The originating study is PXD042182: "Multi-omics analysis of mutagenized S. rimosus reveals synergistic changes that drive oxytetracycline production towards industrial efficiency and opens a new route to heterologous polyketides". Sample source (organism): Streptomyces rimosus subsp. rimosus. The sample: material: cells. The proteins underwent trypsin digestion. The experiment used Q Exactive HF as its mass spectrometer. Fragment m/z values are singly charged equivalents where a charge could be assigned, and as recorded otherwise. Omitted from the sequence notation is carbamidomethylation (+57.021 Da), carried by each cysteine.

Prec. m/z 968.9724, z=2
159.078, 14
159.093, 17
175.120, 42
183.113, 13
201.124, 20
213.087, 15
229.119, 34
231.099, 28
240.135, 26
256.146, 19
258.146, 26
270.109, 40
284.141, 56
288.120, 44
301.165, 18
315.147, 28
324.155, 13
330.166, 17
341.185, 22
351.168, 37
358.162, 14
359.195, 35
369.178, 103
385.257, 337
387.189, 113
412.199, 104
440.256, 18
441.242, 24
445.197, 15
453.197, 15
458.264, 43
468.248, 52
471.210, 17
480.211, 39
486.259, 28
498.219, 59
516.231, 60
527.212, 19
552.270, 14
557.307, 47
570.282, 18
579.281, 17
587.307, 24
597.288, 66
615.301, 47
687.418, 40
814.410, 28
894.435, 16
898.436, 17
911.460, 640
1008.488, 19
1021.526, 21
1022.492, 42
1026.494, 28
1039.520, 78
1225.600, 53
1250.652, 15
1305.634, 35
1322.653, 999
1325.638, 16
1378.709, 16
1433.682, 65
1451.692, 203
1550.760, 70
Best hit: VGTEVEPWQPGAEGDPLR
Conf.: secure
PTMs: none | Precursor error: -1.2 ppm | Backbone bonds with an ion: 11 of 17 | Protein match: Phthiocerol/phenolphthiocerol synthesis polyketide synthase type I PpsE (ppsE3, A0ABY3ZBR3) | Species: Streptomyces rimosus | Observed mass: 1935.930 Da | Stretches of unproven order: V1-T3, G11-E13, G14-D15, P16-L17
Fragment matches: 175.120 y1, 385.257 y3, 557.307 y5, 814.410 y8, 911.460 y9, 1039.520 y10, 1225.600 y11, 1322.653 y12, 1451.692 y13, 1550.760 y14, 258.146 b3, 387.189 b4, 486.259 b5, 615.301 b6, 898.436 b8, 1026.494 b9, 894.435 y9-NH3, 1022.492 y10-NH3, 1305.634 y12-NH3, 1433.682 y13-H2O, 240.135 b3-H2O, 369.178 b4-H2O, 468.248 b5-H2O, 597.288 b6-H2O, 1008.488 b9-H2O, 359.195 a4, 458.264 a5, 587.307 a6, 159.078 internal GT, 201.124 internal EV-CO, 213.087 internal DP, 229.119 internal EV, 231.099 internal TE, 256.146 internal PW-CO, 270.109 internal GDP, 284.141 internal PW, 288.120 internal GTE, 315.147 internal WQ, 330.166 internal TEV, 358.162 internal EVE, 412.199 internal PWQ, 527.212 internal PGAEGD, 159.093 Imm-W